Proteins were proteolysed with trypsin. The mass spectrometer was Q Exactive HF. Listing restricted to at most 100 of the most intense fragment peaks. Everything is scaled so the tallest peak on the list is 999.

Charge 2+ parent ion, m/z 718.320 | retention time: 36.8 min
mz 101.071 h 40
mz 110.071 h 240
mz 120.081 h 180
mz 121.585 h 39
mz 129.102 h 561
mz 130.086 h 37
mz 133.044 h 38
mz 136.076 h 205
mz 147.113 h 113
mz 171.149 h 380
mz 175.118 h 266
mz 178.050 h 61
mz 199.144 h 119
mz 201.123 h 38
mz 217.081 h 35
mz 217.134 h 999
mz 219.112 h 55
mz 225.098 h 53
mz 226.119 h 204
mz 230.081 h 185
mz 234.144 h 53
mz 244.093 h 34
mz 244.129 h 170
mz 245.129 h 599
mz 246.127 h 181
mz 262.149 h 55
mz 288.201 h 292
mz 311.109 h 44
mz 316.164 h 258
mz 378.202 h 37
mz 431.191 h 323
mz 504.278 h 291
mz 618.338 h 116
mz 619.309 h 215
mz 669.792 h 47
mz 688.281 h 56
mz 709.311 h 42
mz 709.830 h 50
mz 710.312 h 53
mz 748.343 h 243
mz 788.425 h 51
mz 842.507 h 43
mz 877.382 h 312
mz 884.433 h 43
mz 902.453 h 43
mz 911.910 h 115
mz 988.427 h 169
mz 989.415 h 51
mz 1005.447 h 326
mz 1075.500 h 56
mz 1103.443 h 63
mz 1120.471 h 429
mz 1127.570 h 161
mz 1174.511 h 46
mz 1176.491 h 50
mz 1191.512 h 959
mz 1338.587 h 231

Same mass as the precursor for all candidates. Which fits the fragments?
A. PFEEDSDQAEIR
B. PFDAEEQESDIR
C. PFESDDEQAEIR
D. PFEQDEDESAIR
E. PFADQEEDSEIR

It is E, PFADQEEDSEIR. b and y ions that find a matching peak: 6 for A, 9 for B, 6 for C, 6 for D and 15 for E.

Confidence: firm, 99%
Fragment matches: 101.07 Imm-Q, 120.08 Imm-F, 175.12 y1, 217.08 internal-SE, 217.13 a2, 219.11 internal-FA, 244.09 internal-DQ, 245.13 b2, 288.20 y2, 316.16 b3, 431.19 b4, 504.28 y4, 619.31 y5, 669.79 y11++, 688.28 b6, 709.31 precursor-H2O++, 748.34 y6, 877.38 y7, 988.43 y8-NH3, 1005.45 y8, 1103.44 y9-NH3, 1120.47 y9, 1191.51 y10, 1338.59 y11